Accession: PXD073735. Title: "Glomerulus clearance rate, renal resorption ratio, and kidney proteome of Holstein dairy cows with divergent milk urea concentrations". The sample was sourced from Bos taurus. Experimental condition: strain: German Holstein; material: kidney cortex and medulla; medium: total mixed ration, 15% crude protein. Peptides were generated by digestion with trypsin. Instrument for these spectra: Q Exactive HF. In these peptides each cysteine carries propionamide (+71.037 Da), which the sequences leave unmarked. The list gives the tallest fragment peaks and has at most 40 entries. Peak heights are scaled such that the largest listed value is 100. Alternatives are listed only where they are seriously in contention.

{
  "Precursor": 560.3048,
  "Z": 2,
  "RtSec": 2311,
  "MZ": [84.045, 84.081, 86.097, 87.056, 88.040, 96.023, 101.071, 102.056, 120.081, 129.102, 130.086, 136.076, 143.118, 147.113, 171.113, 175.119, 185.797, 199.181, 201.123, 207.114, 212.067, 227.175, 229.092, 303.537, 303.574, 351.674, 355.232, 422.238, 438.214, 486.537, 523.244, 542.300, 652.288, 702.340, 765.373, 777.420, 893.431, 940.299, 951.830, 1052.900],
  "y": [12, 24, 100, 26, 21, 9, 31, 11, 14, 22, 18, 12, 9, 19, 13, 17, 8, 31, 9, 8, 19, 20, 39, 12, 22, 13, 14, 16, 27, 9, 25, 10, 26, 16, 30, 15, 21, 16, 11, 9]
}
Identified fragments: y1 at 175.12, y5 at 523.24, y6 at 652.29, y7 at 765.37, y8 at 893.43, b2 at 227.18, b3 at 355.23, y8-H2O++ at 438.21, a2 at 199.18, Imm-E-H2O at 84.05, Imm-L/I at 86.10, Imm-Q at 101.07, Imm-E at 102.06
Suggested sequence: LLQLESSSSR
Est. probability: 99%
Mods: none | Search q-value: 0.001 | Organism: Bos taurus | Order not shown by the fragments: none